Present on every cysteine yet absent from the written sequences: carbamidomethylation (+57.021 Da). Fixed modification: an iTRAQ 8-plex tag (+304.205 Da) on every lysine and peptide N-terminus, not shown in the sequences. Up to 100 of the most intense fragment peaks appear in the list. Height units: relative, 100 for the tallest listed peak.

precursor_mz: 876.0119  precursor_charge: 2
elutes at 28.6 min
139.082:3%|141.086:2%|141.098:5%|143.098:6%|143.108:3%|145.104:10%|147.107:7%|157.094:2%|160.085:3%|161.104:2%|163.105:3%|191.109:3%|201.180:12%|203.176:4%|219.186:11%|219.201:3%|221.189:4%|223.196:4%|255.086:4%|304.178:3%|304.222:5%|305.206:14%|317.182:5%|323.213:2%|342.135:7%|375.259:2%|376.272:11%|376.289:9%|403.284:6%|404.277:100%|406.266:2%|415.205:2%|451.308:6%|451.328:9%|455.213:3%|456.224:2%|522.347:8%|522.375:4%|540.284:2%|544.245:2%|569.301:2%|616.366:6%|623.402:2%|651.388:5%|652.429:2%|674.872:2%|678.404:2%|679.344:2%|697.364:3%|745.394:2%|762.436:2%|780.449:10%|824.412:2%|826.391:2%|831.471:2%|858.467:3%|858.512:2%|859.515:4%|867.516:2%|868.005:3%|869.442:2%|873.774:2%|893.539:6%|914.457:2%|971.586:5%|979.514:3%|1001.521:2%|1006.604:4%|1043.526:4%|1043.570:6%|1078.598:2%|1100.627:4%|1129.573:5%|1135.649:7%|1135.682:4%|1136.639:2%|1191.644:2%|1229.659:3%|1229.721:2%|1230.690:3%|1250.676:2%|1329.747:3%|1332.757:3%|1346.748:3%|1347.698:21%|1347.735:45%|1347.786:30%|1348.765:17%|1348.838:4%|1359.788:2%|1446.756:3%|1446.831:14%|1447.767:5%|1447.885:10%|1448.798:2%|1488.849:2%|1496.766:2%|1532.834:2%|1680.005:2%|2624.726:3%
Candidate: VPDELLEEAK [99%]
Modifications: only the fixed ones
Formula: C64[13C]14H131N17[15N]2O25
Theoretical neutral mass: 1749.9974 Da
Precursor neutral mass: 1750.009 Da
Stretches of unproven order: A9-K10
Annotated peaks:
y2+ +AK	522.347
y3+ +E	651.388
y4+ +E	780.449
y5+ +L	893.539
y6+ +L	1006.604
y7+ +E	1135.649
y8+ +D	1250.676
y9+ +P	1347.735
b1+ +V	404.277
b3+ +PD	616.366
b4+ +E	745.394
b6+ +LL	971.586
b7+ +E	1100.627
b8+ +E	1229.659
y4-H2O+	762.436
y9-H2O+	1329.747
a1+	376.289
int. PDEL	455.213

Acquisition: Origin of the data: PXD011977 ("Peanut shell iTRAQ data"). The sample comes from Arachis hypogaea. Recorded for this sample: run type: fraction series; material: shell; extract: high-pH reversed-phase peptide fraction; itraq channels: mixed treatment conditions. Digestion protease: trypsin. Instrument of acquisition: TripleTOF 5600.